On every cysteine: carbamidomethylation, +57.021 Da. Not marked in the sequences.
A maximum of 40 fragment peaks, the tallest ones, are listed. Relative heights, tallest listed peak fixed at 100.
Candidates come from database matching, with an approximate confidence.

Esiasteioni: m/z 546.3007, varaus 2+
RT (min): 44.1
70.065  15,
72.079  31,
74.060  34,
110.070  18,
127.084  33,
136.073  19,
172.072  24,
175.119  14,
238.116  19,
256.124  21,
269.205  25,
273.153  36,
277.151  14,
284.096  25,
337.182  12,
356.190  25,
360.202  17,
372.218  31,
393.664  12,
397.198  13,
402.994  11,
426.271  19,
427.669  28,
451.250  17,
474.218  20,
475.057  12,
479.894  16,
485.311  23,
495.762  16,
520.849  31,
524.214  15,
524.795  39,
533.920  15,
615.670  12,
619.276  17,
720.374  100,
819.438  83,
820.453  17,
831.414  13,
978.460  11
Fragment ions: 175.119 y1; 720.374 y7; 819.438 y8; 273.153 b2; 372.218 b3; 256.124 b2-NH3; 74.060 a1; 72.079 V immonium
Match: TK[Carbamyl]VGINGFGR
Conf.: less likely, 25%
Next best: anything else (more likely than not, 75%)

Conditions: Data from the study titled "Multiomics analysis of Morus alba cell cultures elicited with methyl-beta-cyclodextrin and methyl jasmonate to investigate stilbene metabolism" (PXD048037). Organism: Morus alba. Recorded for this sample: material: suspension culture cells; extract: total protein, phenol extraction, tryptic digest. Proteins were subjected to digestion with trypsin. MS instrument: 6550 iFunnel Q-TOF LC/MS | fragmentation: CID.